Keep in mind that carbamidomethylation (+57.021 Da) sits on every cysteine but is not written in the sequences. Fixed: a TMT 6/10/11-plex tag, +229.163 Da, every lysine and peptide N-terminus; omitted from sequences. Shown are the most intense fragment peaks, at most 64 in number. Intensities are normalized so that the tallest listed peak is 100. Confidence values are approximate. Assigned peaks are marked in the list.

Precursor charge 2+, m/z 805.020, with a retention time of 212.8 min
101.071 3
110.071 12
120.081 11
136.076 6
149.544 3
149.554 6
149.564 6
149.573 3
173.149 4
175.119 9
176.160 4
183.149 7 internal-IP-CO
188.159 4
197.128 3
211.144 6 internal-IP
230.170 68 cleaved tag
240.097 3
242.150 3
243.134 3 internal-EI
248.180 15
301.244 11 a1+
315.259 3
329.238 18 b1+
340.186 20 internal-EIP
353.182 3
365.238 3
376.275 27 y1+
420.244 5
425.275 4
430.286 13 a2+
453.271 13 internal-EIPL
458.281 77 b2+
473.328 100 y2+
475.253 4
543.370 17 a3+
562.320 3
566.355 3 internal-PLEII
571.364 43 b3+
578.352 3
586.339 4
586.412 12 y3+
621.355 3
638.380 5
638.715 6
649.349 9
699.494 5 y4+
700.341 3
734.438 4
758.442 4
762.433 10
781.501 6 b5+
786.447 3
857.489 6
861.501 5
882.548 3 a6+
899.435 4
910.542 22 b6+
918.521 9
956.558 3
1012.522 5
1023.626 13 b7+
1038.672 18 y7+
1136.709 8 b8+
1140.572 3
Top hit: VEIPLEIIPK (near certain)
Elemental formula: C71[13C]8H135N13[15N]2O19
Calculated monoisotopic mass: 1608.0268 Da
Cleavages seen: 8 of 9
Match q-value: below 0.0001
Order not shown by the fragments: P4-L5

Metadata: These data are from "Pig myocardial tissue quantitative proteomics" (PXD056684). The sample was taken from Sus scrofa domesticus. The study asks how low cumulative doses of doxorubicin affect the myocardium of pigs with pre-existing left ventricular pressure overload from aortic banding. Sixteen pigs were split into control, doxorubicin, banding and banding plus doxorubicin groups, and the heart tissue was analysed by TMT10plex quantitative proteomics, with groups mixed within each multiplex run. Conditions of this sample: strain: Large White; material: myocardial tissue. The sample was digested using trypsin. Fragmentation: HCD; instrument: Orbitrap Fusion.